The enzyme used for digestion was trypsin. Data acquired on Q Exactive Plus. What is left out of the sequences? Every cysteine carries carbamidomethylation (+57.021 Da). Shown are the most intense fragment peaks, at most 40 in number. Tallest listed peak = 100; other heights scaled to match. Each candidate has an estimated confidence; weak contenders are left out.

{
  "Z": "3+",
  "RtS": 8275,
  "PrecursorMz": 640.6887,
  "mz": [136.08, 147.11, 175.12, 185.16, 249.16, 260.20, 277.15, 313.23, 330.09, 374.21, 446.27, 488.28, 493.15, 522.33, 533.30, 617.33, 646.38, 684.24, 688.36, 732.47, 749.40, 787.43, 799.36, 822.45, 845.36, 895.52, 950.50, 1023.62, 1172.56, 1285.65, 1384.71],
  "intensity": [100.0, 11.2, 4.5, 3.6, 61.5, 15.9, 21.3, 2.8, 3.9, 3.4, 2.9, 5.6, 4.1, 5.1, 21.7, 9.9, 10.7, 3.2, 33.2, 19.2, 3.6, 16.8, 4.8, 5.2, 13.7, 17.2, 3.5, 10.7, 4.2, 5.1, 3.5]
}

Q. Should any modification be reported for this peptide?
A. No.

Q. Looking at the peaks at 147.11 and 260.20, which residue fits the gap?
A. The match is leucine or isoleucine (L/I): gap 113.09, residue mass 113.08.

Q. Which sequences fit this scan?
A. IYIGSSFEKYPLYVLK (confidence 99%)

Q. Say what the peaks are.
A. 136.08 is imm Y, 147.11 is y_1, 249.16 is a_2, 260.20 is y_2, 277.15 is b_2, 374.21 is int YPL, 522.33 is y_4, 732.47 is y_6, 822.45 is y_14++, 895.52 is y_7, 1023.62 is y_8, 1285.65 is b_11

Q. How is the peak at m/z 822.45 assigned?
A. m/z 822.45 represents y_14++, namely the last 14 residues (IGSSFEKYPLYVLK), charge 2+.